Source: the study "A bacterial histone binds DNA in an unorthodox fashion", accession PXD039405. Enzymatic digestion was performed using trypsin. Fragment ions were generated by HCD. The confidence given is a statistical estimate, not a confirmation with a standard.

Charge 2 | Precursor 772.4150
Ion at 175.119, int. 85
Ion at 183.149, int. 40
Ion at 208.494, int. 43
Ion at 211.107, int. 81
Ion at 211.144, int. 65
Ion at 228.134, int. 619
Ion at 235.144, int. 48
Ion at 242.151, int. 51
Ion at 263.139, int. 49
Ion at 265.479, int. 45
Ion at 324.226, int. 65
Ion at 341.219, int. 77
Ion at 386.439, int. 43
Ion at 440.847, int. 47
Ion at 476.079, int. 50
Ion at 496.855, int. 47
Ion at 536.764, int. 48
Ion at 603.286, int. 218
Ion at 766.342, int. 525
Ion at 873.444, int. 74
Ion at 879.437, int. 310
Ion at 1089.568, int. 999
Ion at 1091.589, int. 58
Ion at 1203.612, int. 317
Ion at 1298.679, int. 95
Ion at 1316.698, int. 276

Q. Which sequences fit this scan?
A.
- VQLNPLIYGGGQER, near certain

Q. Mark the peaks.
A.
mz,ion
175.12,y1
183.15,PL-CO internal
211.11,b2-NH3
211.14,PL internal
228.13,b2
242.15,QL internal
324.23,PLI internal
341.22,b3
603.29,y6
766.34,y7
879.44,y8
1089.57,y10
1203.61,y11
1298.68,y12-H2O
1316.70,y12

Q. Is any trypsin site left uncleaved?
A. It has none.